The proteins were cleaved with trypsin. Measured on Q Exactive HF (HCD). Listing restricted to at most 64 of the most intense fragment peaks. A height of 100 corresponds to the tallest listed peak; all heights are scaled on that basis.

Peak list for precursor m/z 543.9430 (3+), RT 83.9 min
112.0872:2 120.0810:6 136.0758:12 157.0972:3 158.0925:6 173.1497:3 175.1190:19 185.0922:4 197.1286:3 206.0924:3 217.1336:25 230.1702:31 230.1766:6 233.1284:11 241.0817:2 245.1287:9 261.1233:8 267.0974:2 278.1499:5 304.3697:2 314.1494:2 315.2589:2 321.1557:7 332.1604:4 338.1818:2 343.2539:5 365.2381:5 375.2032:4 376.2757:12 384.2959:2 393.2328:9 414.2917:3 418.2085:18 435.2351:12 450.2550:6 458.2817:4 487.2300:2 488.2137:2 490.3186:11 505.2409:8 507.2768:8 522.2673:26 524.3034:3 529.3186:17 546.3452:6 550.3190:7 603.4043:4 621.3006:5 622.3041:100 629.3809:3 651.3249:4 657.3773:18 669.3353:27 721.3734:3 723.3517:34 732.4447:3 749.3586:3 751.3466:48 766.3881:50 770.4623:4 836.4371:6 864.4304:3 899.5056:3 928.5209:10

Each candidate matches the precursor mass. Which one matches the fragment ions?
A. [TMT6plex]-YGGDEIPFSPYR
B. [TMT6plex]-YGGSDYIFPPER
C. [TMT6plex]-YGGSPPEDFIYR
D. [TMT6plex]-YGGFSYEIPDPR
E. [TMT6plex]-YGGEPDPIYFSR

(A)

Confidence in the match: confident
Peaks accounted for:
| m/z | ion |
|---|---|
| 112.0872 | imm(R-17) |
| 120.0810 | imm(F) |
| 136.0758 | imm(Y) |
| 157.0972 | int. SP-28 |
| 158.0925 | y1-17 |
| 175.1190 | y1 |
| 185.0922 | int. SP |
| 217.1336 | int. PF-28 |
| 230.1702 | tag ion |
| 233.1284 | int. PY-28 |
| 245.1287 | int. PF |
| 261.1233 | int. PY |
| 314.1494 | int. PFS-18 |
| 321.1557 | y2-17 |
| 332.1604 | int. PFS |
| 338.1818 | y2 |
| 365.2381 | a1 |
| 393.2328 | b1 |
| 418.2085 | y3-17 |
| 435.2351 | y3 |
| 450.2550 | b2 |
| 505.2409 | y4-17 |
| 507.2768 | b3 |
| 522.2673 | y4 |
| 622.3041 | b4 |
| 651.3249 | y5-18 |
| 669.3353 | y5 |
| 723.3517 | a5 |
| 749.3586 | y6-17 |
| 751.3466 | b5 |
| 766.3881 | y6 |
| 836.4371 | a6 |
| 864.4304 | b6 |